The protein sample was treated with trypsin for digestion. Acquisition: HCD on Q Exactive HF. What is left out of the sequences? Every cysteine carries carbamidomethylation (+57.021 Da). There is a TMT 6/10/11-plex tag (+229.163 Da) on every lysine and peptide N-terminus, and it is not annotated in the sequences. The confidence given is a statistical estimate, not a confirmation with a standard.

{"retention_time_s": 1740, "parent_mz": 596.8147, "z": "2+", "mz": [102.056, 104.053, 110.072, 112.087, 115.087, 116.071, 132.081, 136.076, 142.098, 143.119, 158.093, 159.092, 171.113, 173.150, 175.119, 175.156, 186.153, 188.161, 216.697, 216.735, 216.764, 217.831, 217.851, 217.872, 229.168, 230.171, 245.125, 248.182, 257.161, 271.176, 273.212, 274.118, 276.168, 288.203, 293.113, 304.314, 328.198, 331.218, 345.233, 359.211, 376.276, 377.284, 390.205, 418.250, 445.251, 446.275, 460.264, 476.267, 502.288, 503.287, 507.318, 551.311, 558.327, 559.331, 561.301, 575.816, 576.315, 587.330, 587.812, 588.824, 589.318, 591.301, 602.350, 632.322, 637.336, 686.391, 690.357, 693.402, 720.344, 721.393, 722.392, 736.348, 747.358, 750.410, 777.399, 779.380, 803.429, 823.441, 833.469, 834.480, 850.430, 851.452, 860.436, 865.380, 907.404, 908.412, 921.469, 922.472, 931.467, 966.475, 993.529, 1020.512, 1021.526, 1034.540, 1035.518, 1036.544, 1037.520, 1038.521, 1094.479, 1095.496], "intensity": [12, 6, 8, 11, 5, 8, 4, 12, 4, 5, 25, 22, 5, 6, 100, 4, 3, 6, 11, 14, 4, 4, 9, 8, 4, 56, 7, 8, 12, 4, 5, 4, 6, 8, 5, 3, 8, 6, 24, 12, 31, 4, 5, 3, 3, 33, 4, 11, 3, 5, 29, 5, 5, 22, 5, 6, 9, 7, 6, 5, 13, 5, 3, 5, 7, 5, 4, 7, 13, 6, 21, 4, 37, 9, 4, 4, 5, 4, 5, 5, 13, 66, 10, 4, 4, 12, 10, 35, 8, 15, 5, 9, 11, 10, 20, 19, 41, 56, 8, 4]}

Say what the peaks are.
175.119: y1 +R, 446.275: y4 +LAS, 561.301: y5 +D, 803.429: y7 +LE, 390.205: b1 +C, 503.287: b2 +L, 632.322: b3 +E, 747.358: b4 +D, 860.436: b5 +L, 931.467: b6 +A, 158.093: y1-NH3, 245.125: y2-NH3, 587.812: parent-H2O^2+, 102.056: imm. E, 112.087: imm. R-NH3, 230.171: intact tag

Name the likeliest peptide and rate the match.
1. CLEDLASR [99%]

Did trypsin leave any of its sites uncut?
No, none.